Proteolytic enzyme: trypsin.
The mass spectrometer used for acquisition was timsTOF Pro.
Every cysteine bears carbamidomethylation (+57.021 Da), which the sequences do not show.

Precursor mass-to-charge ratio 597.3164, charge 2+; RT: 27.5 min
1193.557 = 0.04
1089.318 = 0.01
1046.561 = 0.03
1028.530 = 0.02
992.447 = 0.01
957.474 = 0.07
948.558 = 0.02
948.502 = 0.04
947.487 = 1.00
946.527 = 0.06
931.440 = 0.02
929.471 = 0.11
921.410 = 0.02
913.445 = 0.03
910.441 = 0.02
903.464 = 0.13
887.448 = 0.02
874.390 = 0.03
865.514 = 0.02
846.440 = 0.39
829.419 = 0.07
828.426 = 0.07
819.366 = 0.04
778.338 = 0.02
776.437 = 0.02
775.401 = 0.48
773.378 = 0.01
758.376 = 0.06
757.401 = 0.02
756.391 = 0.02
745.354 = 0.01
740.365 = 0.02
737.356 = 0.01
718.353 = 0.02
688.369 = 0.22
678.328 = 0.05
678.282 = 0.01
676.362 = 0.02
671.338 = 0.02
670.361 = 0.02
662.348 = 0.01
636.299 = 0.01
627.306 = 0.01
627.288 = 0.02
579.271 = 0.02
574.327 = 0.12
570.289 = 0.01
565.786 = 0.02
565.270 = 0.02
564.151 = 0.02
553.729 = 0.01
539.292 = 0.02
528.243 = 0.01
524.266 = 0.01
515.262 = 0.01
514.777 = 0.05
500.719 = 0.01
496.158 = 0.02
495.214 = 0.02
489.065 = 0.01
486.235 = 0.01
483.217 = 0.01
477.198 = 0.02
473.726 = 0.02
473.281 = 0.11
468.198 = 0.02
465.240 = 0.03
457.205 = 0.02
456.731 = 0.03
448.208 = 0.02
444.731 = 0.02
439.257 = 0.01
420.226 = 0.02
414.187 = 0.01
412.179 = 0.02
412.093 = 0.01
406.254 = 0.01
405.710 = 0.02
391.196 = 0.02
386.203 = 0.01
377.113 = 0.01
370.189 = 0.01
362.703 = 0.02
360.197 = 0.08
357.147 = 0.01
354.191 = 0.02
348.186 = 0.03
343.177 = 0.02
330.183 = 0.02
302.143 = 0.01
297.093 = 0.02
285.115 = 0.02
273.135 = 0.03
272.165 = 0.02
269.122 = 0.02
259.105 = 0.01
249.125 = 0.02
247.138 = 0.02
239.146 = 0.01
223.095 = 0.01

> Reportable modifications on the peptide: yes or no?
Negative.

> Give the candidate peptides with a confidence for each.
- FVTASNTLGQR (confident)

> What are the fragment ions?
360.197 -> y3, 473.281 -> y4, 574.327 -> y5, 688.369 -> y6, 775.401 -> y7, 846.440 -> y8, 947.487 -> y9, 1046.561 -> y10, 348.186 -> b3, 670.361 -> y6-H2O, 671.338 -> y6-NH3, 758.376 -> y7-NH3, 828.426 -> y8-H2O, 829.419 -> y8-NH3, 929.471 -> y9-H2O, 465.240 -> y9-H2O²⁺, 514.777 -> y10-H2O²⁺, 515.262 -> y10-NH3²⁺, 330.183 -> b3-H2O, 386.203 -> int NTLG

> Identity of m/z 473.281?
m/z 473.281 corresponds to y4, i.e. the last 4 residues (LGQR), charge 1+.

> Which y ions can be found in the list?
y3, y4, y5, y6, y7, y8, y9 and y10.